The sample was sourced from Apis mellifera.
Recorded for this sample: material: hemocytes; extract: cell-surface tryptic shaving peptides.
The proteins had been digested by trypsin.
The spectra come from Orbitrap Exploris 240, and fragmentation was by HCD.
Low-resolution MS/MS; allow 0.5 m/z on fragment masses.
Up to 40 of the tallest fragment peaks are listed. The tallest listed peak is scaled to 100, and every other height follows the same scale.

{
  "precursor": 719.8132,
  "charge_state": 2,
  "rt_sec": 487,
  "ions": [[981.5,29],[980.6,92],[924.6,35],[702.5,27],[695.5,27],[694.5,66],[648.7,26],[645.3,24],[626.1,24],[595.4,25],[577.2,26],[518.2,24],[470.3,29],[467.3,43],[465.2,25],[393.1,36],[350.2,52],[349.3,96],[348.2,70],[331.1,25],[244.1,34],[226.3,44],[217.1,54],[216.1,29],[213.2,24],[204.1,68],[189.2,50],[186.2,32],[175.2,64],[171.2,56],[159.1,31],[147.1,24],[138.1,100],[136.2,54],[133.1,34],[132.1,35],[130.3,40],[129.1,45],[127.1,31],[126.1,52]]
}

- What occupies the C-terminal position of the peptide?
  Arginine [R].

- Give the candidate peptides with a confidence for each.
  SENQGNDVQYER, very high

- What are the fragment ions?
  136.2,immonium Y
175.2,y1
189.2,a2
217.1,b2
331.1,b3
467.3,y3
577.2,y4-H2O
595.4,y4
694.5,y5
695.5,y5 iso1
980.6,y8
981.5,y8 iso1

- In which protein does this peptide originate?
  Major royal jelly protein 4 (Mrjp4, Q17061), residues 285 to 296.